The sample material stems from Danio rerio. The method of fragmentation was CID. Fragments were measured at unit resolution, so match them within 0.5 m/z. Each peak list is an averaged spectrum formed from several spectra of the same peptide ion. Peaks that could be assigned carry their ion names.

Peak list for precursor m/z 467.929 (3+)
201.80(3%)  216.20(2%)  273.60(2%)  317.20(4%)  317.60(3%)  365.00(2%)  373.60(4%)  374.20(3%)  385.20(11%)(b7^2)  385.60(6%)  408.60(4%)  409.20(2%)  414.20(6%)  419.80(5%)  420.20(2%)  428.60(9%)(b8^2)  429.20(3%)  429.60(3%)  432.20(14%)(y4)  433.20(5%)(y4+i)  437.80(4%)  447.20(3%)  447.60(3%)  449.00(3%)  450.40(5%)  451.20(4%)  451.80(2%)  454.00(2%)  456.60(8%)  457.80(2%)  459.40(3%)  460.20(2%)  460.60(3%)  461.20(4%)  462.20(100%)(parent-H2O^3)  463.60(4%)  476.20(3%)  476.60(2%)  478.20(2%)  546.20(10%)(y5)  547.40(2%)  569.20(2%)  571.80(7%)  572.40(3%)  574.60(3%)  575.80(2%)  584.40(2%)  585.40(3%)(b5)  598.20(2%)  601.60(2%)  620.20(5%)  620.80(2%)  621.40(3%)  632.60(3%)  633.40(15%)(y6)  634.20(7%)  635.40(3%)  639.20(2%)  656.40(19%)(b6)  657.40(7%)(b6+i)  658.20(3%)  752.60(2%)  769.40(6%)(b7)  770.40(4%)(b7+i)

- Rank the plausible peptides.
  NPIIFALSNPTSK (firm, 99%)

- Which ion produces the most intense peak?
  Ion parent-H2O^3 is the peak at m/z 462.20: the whole peptide after loss of water.

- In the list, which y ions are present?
  y4, y5 and y6.